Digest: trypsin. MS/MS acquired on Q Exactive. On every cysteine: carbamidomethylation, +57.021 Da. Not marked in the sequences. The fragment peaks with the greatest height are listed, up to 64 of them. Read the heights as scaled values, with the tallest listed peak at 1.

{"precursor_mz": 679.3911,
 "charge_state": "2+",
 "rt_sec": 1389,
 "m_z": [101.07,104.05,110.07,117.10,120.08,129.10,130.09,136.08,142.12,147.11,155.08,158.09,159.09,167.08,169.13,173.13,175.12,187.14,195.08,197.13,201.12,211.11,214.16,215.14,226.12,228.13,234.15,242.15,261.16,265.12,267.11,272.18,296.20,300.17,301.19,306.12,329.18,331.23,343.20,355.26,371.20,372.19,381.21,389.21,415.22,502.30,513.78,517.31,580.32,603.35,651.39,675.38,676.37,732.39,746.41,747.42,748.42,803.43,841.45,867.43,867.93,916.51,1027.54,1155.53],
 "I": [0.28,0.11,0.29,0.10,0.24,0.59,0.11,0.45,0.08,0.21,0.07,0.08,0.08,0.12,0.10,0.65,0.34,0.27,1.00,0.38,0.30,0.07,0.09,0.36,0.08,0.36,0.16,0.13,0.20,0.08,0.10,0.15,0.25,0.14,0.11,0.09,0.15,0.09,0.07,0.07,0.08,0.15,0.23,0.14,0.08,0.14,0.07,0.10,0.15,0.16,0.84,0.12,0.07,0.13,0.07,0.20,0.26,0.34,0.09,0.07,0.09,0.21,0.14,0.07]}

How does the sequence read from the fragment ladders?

With a charge of 2+, the precursor at m/z 679.3911 amounts to 1356.768 Da as a neutral molecule.

y series, C-terminal end first, starting from the mass of water plus a proton (19.018):
y1 147.11: +128.09 = K
y2 261.16: +114.05 = N
y3 389.21: +128.05 = Q
y4 502.30: +113.09 = L/I
y5 603.35: +101.05 = T
y6 732.39: +129.04 = E
y7 803.43: +71.04 = A
y8 916.51: +113.08 = L/I
From the end of the y ladder to the whole peptide (MH+): 441.26 = a gap, left open

These steps get as far as <441.26>LAETLQNK, leaving the gaps open. Leu and Ile weigh the same, so both are written L.

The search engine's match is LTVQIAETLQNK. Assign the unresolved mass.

LTVQ accounts for the 441.26 gap (calc. 441.259).
Calculated mass 1356.761 Da; observed 1356.768 Da.

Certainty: 99%
Marked peaks: y1-H2O = 129.10 | b2-H2O = 197.13 | b2 = 215.14 | y7 = 803.43 | imm(Q) = 101.07 | a2 = 187.14 | b3-H2O = 296.20 | y1 = 147.11 | y8 = 916.51 | y2 = 261.16 | y5 = 603.35 | y3-NH3 = 372.19 | TVQ internal = 329.18 | y9-NH3 = 1027.54 | y3 = 389.21 | y4 = 502.30 | y6 = 732.39 | y1-NH3 = 130.09 | IAET internal = 415.22 | y3-H2O = 371.20 | TLQ internal = 343.20 | y9-H2O 2+ = 513.78